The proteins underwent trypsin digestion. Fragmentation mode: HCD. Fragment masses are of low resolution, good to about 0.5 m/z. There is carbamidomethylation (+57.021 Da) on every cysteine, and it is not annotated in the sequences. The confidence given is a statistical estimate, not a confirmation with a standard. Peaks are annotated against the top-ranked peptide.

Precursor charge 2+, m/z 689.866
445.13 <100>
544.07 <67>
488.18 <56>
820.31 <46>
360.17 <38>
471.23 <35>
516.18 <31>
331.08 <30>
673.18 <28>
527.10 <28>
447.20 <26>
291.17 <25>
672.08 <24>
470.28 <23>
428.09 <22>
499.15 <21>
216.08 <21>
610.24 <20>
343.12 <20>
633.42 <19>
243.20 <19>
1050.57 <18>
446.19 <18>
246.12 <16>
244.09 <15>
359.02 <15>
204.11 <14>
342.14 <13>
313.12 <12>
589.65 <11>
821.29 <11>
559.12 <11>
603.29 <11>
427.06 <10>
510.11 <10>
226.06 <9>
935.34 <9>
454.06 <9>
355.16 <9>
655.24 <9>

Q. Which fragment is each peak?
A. y2 +GK (204.11); y3 +S (291.17); y5 +GV (447.20); y6 +Y (610.24); y8 +PL (820.31); y9 +D (935.34); y10 +D (1050.57); y12++ +SK (633.42); b5 (559.12); y8 isotope (821.29)

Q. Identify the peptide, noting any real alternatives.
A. ISKDDPLYGVSGK
P(correct): 0.99

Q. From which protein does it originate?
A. Putative uncharacterized protein YvcB (yvcB, O06966), residues 245 to 257.